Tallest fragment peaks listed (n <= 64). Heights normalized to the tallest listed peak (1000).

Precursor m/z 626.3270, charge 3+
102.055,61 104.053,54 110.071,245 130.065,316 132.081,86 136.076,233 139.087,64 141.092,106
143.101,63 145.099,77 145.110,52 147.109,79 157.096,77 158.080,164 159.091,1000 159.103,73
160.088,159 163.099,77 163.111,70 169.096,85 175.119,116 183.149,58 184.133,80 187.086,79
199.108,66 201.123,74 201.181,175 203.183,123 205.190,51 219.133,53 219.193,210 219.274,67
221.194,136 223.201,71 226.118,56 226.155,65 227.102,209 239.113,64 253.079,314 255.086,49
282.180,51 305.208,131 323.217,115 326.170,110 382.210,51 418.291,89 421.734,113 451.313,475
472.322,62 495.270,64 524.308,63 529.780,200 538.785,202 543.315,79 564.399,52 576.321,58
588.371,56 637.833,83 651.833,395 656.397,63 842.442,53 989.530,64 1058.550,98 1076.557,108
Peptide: [+304.2054]-THIADFSPEVAWVT [99%]
Formula: C80[13C]7H129N20[15N]O25
Calculated monoisotopic mass: 1875.9674 Da
Explained intensity: 38%
Backbone bonds with an ion: 7 of 13
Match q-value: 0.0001
Protein's organism: Penaeus vannamei
Observed mass: 1875.959 Da
Specificity: one end was not made by the enzyme
Stretches of unproven order: T1-H2, A4-D5, P8-E9, V10-W12, V13-T14
Peak labels: imm(W) (159.091); b9++ (651.833); imm(H) (110.071); b7++ (538.785); b7-H2O++ (529.780); intact tag (305.208); b5++ (421.734); internal PEV (326.170); b7 (1076.557); b7-H2O (1058.550); b2 (543.315); y2-H2O (201.123); b6++ (495.270); b6 (989.530); b3 (656.397); y1-H2O (102.055); y2 (219.133)

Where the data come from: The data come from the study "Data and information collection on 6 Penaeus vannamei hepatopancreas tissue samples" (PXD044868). Taxonomy: Penaeus vannamei. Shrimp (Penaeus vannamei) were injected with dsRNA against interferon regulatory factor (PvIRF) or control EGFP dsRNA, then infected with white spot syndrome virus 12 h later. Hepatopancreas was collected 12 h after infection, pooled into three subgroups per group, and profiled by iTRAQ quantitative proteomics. Sample conditions: material: hepatopancreas; treatment: white spot syndrome virus infection; time: 12 h post infection. Digested with trypsin. Measurements were performed with Q Exactive HF as the instrument.